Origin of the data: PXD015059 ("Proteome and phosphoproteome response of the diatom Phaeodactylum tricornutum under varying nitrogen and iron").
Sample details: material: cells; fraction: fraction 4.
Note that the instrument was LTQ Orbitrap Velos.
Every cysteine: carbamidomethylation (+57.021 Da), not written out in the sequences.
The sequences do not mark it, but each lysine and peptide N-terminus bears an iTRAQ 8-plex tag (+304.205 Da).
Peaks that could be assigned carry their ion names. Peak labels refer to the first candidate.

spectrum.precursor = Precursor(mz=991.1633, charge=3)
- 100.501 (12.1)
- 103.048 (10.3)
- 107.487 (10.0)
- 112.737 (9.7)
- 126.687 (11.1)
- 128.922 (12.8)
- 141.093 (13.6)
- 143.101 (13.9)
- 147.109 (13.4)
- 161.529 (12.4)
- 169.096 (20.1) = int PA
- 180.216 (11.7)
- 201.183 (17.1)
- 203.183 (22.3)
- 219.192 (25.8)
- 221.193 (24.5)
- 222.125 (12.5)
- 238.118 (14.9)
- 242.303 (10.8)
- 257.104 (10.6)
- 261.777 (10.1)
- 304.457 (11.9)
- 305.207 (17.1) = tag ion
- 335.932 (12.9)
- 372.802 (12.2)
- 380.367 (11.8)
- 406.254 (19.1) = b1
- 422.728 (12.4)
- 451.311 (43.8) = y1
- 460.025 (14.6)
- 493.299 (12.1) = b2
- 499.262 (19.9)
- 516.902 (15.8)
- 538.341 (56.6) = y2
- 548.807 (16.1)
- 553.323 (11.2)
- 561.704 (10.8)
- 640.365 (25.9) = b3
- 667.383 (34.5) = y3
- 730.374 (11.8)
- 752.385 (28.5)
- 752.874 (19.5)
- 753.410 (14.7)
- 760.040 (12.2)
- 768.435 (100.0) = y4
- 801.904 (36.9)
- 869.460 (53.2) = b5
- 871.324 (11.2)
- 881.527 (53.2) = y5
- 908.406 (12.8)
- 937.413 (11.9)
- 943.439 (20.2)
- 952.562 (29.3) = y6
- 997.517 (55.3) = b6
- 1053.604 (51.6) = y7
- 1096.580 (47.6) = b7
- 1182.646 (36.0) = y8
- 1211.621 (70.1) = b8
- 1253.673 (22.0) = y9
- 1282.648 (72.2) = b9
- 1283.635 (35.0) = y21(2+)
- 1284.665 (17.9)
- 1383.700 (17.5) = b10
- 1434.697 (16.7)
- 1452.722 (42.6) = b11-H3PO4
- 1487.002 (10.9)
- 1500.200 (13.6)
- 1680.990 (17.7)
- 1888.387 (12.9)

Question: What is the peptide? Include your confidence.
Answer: TSFTQQVDATS[Phospho]PAAETALTESK (secure)

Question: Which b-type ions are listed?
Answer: b1, b2, b3, b5, b6, b7, b8, b9 and b10.

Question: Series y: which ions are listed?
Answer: y1, y2, y3, y4, y5, y6, y7, y8, y9 and y21.

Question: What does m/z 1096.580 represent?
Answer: The peak at m/z 1096.580 comes from b7, that is, the first 7 residues (TSFTQQV), charge 1+.

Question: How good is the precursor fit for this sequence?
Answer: Theory gives m/z 991.1634; the error is then -0.1 ppm.